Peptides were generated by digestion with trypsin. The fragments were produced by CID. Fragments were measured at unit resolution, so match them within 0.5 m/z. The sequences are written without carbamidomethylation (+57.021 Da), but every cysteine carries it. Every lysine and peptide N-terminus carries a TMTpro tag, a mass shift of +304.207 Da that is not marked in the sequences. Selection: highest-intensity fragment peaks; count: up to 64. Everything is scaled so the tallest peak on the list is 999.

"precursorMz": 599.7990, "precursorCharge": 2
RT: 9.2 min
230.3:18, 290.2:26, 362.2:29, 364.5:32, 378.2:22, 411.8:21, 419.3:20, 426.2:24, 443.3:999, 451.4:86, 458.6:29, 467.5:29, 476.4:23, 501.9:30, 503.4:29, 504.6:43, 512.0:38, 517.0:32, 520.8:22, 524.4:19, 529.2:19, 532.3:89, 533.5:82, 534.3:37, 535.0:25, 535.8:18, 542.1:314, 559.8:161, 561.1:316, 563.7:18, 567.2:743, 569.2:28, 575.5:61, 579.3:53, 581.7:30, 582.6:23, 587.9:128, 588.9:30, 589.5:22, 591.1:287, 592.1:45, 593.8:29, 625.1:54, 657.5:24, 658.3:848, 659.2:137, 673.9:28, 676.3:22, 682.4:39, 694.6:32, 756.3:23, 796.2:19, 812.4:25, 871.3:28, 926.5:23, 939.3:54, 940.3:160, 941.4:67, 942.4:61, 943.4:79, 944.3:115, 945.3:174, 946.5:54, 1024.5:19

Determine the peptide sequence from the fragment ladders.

The precursor ion at m/z 599.7990 carries charge 2+, so its neutral mass is 1197.583 Da.

Start at 1.007 (a proton) and follow the b series from the N-terminus:
b1 362.2: +361.2 = G with the terminal +304.21
b2 419.3: +57.1 = G
b3 532.3: +113.0 = L/I
b4 589.5: +57.2 = G
b? 756.3: +166.8 = residues not identified by this step
b? 1024.5: +268.2 = a gap that may be H + M (this step gives no order)
Whole peptide (MH+, less water) minus the last b ion: 156.1 = R

Reading, N- to C-terminus: GGLG(166.8 Da)(268.2 Da)R (unresolved stretches are given as masses). Leu and Ile weigh the same, so both are written L.

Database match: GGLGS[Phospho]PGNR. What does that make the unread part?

The gap of 166.8 is S[Phospho], calculated 166.998.
The gap of 268.2 is PGN, calculated 268.117.
The whole peptide comes to 1197.583 Da, against 1197.583 measured.

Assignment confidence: firm
Marked peaks: 443.3 y4 | 658.3 b5-H3PO4 | 591.1 precursor-H2O++ | 659.2 b5-H3PO4 iso1 | 532.3 b3 | 682.4 y7-H3PO4 | 362.2 b1 | 569.2 y6-H3PO4 | 812.4 b7-H3PO4 | 426.2 y4-NH3 | 926.5 b8-H3PO4 | 756.3 b5 | 589.5 b4 | 419.3 b2 | 1024.5 b8